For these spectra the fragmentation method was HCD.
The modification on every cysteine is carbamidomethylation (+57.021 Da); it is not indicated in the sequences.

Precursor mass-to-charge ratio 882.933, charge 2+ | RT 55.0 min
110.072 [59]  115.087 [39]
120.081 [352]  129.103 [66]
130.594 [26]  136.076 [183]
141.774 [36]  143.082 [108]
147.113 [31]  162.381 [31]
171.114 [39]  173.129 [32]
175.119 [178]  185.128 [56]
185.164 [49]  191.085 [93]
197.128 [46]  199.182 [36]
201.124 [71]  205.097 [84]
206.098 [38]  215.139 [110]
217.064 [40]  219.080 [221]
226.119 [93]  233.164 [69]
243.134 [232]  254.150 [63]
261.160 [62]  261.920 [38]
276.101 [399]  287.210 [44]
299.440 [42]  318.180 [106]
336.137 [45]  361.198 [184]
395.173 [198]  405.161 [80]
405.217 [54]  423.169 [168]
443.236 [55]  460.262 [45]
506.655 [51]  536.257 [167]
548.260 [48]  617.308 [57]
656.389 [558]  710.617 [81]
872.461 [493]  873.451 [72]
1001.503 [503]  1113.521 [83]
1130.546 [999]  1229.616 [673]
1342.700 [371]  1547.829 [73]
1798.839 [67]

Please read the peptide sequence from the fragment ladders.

From precursor m/z 882.933 and charge 2+, the neutral mass comes to 1763.851 Da.

In the y series, reading runs from the C-terminus and begins at water plus a proton (19.018):
y1 175.119: +156.101 = R
y2 361.198: +186.079 = W
y3 460.262: +99.064 = V
y5 656.389: +196.127 = perhaps P + V (order unknown)
y7 872.461: +216.072 = perhaps D + T, or E + S (order unknown)
y8 1001.503: +129.042 = E
y9 1130.546: +129.043 = E
y10 1229.616: +99.070 = V
y11 1342.700: +113.084 = L/I
Last y -> MH+ (whole peptide): 422.16 = unidentified residues

Start at 1.007 (a proton) and follow the b series from the N-terminus:
b2 219.080: +218.073 = perhaps A + M(+15.99), or M + S (order unknown)
b3 276.101: +57.021 = G
b4 423.169: +147.068 = F
b5 536.257: +113.088 = L/I

What the steps support is [218.073 Da]GFLVEE[216.072 Da][196.127 Da]VWR; they leave the rest open. Any L could be I.

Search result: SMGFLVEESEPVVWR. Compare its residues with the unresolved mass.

218.073 Da is SM, whose residues add up to 218.073.
216.072 Da is SE, whose residues add up to 216.075.
196.127 Da is PV, whose residues add up to 196.121.
Calculated mass 1763.855 Da; observed 1763.851 Da.

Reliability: confident, 99%
Assigned peaks: F immonium at 120.081, y1 at 175.119, a2 at 191.085, internal PV at 197.128, internal GF at 205.097, b2 at 219.080, internal FL-CO at 233.164, internal FL at 261.160, b3 at 276.101, internal GFL at 318.180, internal MGF at 336.137, y2 at 361.198, a4 at 395.173, b4-H2O at 405.161, b4 at 423.169, y3-NH3 at 443.236, y3 at 460.262, b5 at 536.257, b6-H2O at 617.308, y5 at 656.389, y7 at 872.461, y8 at 1001.503, y9-NH3 at 1113.521, y9 at 1130.546, y10 at 1229.616, y11 at 1342.700